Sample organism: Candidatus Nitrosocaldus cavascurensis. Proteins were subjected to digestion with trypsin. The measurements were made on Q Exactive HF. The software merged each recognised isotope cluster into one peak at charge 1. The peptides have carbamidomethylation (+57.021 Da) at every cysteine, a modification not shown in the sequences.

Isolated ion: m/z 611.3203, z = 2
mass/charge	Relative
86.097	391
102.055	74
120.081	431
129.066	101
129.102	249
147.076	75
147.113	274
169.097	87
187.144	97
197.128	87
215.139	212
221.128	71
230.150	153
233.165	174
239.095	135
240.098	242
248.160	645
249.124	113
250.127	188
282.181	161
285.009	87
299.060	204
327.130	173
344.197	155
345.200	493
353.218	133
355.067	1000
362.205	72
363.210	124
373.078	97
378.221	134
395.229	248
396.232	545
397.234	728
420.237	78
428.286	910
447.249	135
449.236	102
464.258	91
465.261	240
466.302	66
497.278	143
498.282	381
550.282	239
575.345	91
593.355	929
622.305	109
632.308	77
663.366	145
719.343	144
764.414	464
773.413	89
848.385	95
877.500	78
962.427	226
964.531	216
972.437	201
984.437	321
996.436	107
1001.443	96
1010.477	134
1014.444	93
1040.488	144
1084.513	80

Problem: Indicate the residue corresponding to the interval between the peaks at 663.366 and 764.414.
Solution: The peaks are 101.048 apart, matching threonine (T) with residue mass 101.048.

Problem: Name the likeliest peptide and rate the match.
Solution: EQSITITSTNK
Est. probability: 98%
Next best: none

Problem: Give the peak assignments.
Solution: 764.41 -> y7, 86.10 -> Imm-L/I, 147.11 -> y1, 129.10 -> y1-H2O, 240.10 -> b2-H2O, 550.28 -> y5, 964.53 -> y9, 327.13 -> b3-H2O, 344.20 -> y3-H2O, 663.37 -> y6, 449.24 -> y4, 877.50 -> y8, 102.06 -> a1, 362.21 -> y3

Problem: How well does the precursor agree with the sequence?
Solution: The mass error is +1.0 ppm, as the calculated m/z is 611.3197.

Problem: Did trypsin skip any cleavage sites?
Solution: None.

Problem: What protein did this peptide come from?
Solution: Chaperone protein DnaK (dnaK, A0A2K5ANM8), residues 475 to 485.